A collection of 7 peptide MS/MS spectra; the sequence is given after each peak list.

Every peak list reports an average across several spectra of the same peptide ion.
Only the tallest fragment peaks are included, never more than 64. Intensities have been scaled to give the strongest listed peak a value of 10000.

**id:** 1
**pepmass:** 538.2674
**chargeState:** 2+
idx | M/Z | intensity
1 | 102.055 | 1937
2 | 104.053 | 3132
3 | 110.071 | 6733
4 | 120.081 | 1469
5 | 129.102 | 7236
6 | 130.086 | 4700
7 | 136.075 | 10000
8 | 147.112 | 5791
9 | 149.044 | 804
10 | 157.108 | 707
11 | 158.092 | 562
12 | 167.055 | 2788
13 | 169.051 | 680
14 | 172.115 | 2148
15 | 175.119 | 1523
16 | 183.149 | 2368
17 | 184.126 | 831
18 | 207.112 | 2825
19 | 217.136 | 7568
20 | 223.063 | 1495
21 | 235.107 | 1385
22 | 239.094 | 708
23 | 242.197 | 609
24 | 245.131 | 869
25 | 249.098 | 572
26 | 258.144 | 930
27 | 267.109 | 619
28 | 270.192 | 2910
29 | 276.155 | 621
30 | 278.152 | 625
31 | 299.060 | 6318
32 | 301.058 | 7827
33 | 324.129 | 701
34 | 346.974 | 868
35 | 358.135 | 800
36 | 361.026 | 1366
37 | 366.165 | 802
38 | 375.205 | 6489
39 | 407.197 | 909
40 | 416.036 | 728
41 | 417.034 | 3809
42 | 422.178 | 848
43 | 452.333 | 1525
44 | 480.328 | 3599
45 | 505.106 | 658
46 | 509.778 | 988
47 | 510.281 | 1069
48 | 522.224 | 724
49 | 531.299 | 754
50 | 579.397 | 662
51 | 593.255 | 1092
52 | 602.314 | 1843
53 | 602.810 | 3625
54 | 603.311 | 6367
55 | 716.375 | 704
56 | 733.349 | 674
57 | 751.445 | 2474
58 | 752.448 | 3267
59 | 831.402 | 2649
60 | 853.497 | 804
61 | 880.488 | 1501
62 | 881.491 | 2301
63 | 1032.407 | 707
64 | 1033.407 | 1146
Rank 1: MIDNAGVPMK
Confidence in the match: firm, 99%
PTMs: none
Species: Escherichia coli
Residues the ladder does not order: M1-I2, N4-A5, G6-V7
Marked peaks: 104.053 -> immonium M; 129.102 -> y1-H2O+; 130.086 -> y1-NH3+; 147.112 -> y1+; 217.136 -> a2+; 245.131 -> b2+; 278.152 -> y2+; 358.135 -> int. DNAG; 375.205 -> y3+; 407.197 -> y8-H2O++; 531.299 -> y5+; 716.375 -> y7+; 831.402 -> y8+

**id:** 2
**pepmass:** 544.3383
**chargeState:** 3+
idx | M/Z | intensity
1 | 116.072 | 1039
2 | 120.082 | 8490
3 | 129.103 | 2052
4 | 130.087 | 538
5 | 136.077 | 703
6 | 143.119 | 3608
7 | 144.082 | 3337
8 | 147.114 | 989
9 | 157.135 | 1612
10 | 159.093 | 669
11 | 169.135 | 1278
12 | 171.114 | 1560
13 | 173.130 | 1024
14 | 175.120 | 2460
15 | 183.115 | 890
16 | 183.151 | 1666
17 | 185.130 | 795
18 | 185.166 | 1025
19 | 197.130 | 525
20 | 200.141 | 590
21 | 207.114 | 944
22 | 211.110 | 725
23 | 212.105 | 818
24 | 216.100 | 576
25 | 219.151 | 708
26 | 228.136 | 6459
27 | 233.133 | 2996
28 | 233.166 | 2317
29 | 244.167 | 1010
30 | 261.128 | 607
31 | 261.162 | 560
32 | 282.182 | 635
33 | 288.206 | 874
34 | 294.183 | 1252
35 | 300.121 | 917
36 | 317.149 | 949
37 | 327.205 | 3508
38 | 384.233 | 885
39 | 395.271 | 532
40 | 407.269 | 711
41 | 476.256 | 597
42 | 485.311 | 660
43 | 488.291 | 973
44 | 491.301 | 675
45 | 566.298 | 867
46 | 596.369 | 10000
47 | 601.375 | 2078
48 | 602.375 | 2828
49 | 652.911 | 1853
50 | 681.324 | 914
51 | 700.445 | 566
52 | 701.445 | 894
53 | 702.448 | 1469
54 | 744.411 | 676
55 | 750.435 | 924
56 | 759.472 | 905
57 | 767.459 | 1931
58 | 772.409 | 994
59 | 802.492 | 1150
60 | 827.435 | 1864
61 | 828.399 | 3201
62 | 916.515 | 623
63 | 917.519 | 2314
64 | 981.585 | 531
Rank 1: LNVIPITLPPLRER
Confidence in the match: firm, 99%
PTMs: none
Species: Escherichia coli
Residues the ladder does not order: P5-I6, T7-L8, P9-E13
Marked peaks: 175.120 -> y1+; 200.141 -> a2+; 211.110 -> b2-NH3+; 228.136 -> b2+; 327.205 -> b3+; 384.233 -> y6++; 491.301 -> y8++; 596.369 -> y10++; 652.911 -> y11++; 702.448 -> y12++; 750.435 -> y6-NH3+; 759.472 -> y13++; 767.459 -> y6+; 981.585 -> y8+

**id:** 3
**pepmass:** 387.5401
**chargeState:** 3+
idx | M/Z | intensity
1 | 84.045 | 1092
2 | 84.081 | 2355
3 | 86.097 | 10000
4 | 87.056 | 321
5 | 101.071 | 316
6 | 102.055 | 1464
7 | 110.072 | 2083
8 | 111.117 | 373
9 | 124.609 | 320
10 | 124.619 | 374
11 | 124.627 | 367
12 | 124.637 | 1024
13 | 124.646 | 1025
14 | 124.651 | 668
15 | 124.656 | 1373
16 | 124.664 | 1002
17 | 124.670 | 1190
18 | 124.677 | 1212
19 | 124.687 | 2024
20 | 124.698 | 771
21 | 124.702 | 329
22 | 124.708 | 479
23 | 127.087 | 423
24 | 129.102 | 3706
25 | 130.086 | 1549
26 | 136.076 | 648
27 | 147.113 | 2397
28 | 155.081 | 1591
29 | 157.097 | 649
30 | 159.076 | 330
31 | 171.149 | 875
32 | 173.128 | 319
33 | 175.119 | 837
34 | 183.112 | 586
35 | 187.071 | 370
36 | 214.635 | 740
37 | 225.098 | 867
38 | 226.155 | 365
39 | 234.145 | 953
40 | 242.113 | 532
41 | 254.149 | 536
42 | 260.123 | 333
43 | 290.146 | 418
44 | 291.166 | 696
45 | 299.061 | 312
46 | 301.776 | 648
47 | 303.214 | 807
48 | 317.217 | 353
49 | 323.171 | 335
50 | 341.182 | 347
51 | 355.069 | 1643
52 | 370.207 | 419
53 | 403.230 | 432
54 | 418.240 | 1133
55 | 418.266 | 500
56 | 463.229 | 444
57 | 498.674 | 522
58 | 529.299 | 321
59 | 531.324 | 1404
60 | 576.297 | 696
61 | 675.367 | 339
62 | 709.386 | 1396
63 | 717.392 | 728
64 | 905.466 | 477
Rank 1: LNSHYQTGLK
Confidence in the match: good, 90%
PTMs: none
Species: Escherichia coli
Residues the ladder does not order: L1-H4, Y5-Q6, G8-L9
Marked peaks: 84.045 -> immonium Q-NH3; 84.081 -> immonium K-NH3; 86.097 -> immonium L/I; 87.056 -> immonium N; 101.071 -> immonium Q; 110.072 -> immonium H; 129.102 -> y1-H2O+; 130.086 -> y1-NH3+; 136.076 -> immonium Y; 147.113 -> y1+; 317.217 -> y3+; 418.266 -> y4+; 529.299 -> y5-NH3+; 709.386 -> y6+

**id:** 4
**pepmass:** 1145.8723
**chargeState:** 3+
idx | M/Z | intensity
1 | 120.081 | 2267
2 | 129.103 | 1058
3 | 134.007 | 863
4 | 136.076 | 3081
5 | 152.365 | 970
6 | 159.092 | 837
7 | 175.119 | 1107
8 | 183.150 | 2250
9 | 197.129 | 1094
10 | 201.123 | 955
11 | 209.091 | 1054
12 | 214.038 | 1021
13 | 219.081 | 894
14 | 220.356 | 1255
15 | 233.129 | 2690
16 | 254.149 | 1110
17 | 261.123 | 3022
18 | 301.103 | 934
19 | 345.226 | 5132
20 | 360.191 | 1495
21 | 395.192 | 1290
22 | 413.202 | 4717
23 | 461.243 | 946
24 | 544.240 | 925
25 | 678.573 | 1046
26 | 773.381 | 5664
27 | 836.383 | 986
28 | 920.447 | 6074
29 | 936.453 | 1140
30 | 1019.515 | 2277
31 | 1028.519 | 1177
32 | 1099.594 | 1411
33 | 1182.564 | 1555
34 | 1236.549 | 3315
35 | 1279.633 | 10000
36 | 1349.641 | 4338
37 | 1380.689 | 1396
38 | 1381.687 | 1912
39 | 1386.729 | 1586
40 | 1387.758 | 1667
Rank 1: LTAAC[Carbamidomethyl]FDRWDLPLSDMYTPYVFPSEN[Deamidated]GLR
Confidence in the match: good, 90%
PTMs: carbamidomethylation on C5 and deamidation on N26
Species: Escherichia coli
Residues the ladder does not order: L1-D10, P12-Y17, P19-Y20, P23-N26, G27-L28
Marked peaks: 120.081 -> immonium F; 136.076 -> immonium Y; 159.092 -> immonium W; 175.119 -> y1+; 197.129 -> b2-H2O+; 201.123 -> int. LS; 233.129 -> int. PY-CO; 261.123 -> int. PY; 345.226 -> y3+; 360.191 -> int. PYV; 413.202 -> int. PLSD; 461.243 -> int. TPYV; 544.240 -> int. PLSDM; 773.381 -> y7+; 920.447 -> y8+; 1019.515 -> y9+; 1236.549 -> b10+; 1279.633 -> y11+; 1349.641 -> b11+; 1380.689 -> y12+; 1381.687 -> y12+ 13C

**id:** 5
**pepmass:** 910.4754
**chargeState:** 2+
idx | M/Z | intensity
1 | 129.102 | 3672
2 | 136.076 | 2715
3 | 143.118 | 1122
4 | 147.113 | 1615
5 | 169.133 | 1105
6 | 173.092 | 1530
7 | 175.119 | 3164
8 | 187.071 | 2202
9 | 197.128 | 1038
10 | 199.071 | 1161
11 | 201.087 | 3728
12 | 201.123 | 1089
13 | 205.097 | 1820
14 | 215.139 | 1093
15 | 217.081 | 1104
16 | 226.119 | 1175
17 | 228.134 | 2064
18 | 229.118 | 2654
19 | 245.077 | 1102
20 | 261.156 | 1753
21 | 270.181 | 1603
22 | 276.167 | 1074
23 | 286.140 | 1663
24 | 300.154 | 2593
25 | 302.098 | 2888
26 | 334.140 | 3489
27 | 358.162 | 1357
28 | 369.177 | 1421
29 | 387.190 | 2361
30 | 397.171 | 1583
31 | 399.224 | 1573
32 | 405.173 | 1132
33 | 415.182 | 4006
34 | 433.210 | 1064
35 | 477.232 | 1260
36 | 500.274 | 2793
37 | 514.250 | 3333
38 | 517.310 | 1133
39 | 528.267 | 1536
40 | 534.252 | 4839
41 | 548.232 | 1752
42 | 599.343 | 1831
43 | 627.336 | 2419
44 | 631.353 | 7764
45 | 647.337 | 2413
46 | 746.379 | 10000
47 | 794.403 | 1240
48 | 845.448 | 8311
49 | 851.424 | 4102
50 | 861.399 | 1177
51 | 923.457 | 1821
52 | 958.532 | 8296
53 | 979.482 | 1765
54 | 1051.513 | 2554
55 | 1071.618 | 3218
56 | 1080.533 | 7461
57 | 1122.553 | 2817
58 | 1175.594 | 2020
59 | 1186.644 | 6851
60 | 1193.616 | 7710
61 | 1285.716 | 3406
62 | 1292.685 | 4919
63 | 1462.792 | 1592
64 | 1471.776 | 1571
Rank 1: LN[Deamidated]EGLVITQGFIGSENK
Confidence in the match: firm, 99%
PTMs: deamidation on N2
Species: Escherichia coli
Residues the ladder does not order: L1-N2, S14-E15
Marked peaks: 129.102 -> y1-H2O+; 147.113 -> y1+; 201.123 -> a2+; 229.118 -> b2+; 261.156 -> y2+; 270.181 -> int. GLV; 300.154 -> int. EGL; 302.098 -> int. N[Deamidated]EG; 358.162 -> b3+; 387.190 -> a4+; 397.171 -> b4-H2O+; 399.224 -> int. EGLV; 415.182 -> b4+; 477.232 -> y4+; 500.274 -> a5+; 528.267 -> b5+; 534.252 -> y5+; 599.343 -> a6+; 627.336 -> b6+; 647.337 -> y6+; 794.403 -> y7+; 851.424 -> y8+; 979.482 -> y9+; 1080.533 -> y10+; 1193.616 -> y11+; 1292.685 -> y12+; 1462.792 -> y14+

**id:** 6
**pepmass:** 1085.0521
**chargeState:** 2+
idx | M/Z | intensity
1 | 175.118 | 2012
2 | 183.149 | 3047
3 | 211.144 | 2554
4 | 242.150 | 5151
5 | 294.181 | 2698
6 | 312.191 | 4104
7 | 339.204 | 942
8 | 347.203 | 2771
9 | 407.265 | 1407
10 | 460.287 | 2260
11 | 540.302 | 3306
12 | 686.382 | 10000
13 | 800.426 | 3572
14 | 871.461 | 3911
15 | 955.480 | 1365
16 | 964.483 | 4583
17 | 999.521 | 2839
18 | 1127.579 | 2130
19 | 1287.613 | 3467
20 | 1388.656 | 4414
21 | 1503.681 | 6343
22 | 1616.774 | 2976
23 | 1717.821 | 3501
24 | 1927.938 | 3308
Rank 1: LQPLTLDTC[Carbamidomethyl]QQANPELTAR
Confidence in the match: firm, 99%
PTMs: carbamidomethylation on C9
Species: Escherichia coli
Residues the ladder does not order: L1-Q2, P14-E15, T17-A18
Marked peaks: 175.118 -> y1+; 183.149 -> int. PL-CO; 211.144 -> int. PL; 242.150 -> b2+; 294.181 -> int. PLT-H2O; 312.191 -> int. PLT; 339.204 -> b3+; 347.203 -> y3+; 460.287 -> y4+; 540.302 -> int. PLTLD; 686.382 -> y6+; 800.426 -> y7+; 871.461 -> y8+; 955.480 -> y17-H2O++; 964.483 -> y17++; 999.521 -> y9+; 1127.579 -> y10+; 1287.613 -> y11+; 1388.656 -> y12+; 1503.681 -> y13+; 1616.774 -> y14+; 1717.821 -> y15+; 1927.938 -> y17+

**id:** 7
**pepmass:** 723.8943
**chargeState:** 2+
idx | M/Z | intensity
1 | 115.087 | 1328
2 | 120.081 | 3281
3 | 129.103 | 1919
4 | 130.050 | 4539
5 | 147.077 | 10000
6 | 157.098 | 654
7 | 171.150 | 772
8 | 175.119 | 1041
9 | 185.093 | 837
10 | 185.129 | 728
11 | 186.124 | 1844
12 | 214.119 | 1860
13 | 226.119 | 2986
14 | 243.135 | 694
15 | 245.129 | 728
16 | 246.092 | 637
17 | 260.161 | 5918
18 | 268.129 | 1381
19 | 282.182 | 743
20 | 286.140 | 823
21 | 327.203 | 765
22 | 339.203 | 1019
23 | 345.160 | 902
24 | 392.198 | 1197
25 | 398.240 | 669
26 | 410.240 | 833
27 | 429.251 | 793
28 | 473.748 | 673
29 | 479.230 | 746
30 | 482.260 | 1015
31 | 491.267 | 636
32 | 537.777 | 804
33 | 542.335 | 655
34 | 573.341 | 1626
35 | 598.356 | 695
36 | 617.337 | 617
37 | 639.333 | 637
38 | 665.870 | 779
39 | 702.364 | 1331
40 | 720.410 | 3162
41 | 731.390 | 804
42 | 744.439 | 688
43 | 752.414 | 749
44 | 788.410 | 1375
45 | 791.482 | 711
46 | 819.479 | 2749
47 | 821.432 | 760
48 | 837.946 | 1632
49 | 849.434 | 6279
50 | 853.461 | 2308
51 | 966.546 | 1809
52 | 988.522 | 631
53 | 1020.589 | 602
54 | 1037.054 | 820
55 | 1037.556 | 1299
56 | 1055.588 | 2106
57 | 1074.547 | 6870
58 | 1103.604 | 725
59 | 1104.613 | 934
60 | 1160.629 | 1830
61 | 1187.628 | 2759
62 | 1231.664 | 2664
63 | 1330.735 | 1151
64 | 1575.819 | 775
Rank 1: LPALFC[Carbamidomethyl]FPQILQ
Confidence in the match: firm, 98%
PTMs: carbamidomethylation on C6
Species: Escherichia coli
Residues the ladder does not order: L1-A3, L4-F5, P8-Q9
Marked peaks: 120.081 -> immonium F; 130.050 -> y1-NH3+; 147.077 -> y1+; 185.129 -> int. AL; 226.119 -> int. PQ; 243.135 -> y2-NH3+; 245.129 -> int. FP; 260.161 -> y2+; 282.182 -> b3+; 339.203 -> int. PQI; 429.251 -> int. PALF; 542.335 -> b5+; 598.356 -> y5+; 702.364 -> b6+; 821.432 -> a7+; 849.434 -> b7+; 1074.547 -> b9+; 1187.628 -> b10+

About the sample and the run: The sample was taken from Escherichia coli. Fragmentation type: HCD.